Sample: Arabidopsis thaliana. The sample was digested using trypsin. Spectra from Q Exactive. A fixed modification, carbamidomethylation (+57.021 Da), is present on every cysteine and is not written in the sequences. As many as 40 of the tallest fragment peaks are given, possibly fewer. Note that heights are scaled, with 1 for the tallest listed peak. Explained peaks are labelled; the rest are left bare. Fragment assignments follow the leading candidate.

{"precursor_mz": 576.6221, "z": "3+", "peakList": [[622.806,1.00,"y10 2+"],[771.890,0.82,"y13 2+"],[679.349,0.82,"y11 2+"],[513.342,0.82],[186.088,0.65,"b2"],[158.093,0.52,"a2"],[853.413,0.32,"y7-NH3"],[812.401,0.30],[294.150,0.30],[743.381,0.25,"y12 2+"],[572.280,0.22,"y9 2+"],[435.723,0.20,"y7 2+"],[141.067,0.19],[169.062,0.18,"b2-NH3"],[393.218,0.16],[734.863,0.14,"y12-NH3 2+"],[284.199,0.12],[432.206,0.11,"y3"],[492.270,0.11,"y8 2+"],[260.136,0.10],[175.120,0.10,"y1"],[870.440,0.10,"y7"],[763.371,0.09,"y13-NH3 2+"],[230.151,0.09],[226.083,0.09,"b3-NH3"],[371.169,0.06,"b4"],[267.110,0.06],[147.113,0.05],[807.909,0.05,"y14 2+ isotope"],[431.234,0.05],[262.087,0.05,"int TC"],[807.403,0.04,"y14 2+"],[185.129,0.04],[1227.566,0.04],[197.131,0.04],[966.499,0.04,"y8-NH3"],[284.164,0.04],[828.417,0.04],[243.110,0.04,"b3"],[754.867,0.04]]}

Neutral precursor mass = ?
1726.844 Da [(m/z − 1.00728) × 3].

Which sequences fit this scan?
NAGQITCLPGQRPCR
Conf.: confident

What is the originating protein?
GDSL esterase/lipase At1g29670 (At1g29670, Q9C7N4), residues 304 to 318; number of other genes with the same peptide: 2.

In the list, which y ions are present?
y1, y3, y7, y8, y9, y10, y11, y12, y13 and y14.